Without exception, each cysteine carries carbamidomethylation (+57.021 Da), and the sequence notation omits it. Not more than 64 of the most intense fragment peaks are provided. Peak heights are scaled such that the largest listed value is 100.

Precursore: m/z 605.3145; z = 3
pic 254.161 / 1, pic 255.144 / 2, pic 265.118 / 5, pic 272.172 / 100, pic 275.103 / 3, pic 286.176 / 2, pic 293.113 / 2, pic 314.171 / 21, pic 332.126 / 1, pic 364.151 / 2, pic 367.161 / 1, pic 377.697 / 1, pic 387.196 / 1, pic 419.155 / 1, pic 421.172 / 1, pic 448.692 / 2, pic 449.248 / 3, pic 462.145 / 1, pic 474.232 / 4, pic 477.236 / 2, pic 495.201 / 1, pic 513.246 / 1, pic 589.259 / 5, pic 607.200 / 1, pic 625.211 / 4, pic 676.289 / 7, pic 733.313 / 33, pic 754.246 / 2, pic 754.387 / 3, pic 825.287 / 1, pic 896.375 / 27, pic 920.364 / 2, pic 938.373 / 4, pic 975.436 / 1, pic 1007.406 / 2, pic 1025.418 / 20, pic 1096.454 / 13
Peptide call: NPRPPPAAASTPQEQPR
ID confidence: 60%
Alternative assignments: none
Matched peaks: 254.161 y2-H2O | 255.144 y2-NH3 | 272.172 y2 | 377.697 y6++ | 754.387 y6
Apparently also in the isolation window: IAEYGSDSDPR, 2+, precursor 605.27. Ions: 314.171 b3 | 387.196 y3 | 474.232 y4 | 477.236 b4 | 589.259 y5 | 676.289 y6 | 733.313 y7 | 896.375 y8 | 938.373 b9 | 1025.418 y9 | 1096.454 y10

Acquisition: Sample species: Myxococcus xanthus DK 1622. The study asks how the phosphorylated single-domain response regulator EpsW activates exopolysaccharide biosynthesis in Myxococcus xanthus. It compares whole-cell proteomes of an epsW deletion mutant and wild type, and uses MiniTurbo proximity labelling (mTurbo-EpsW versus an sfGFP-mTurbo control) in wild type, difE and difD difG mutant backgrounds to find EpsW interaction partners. Experimental condition: strain: DK1622 background; material: cells. Proteins were digested with trypsin. The instrument was Orbitrap Exploris 480, and the fragmentation method was HCD.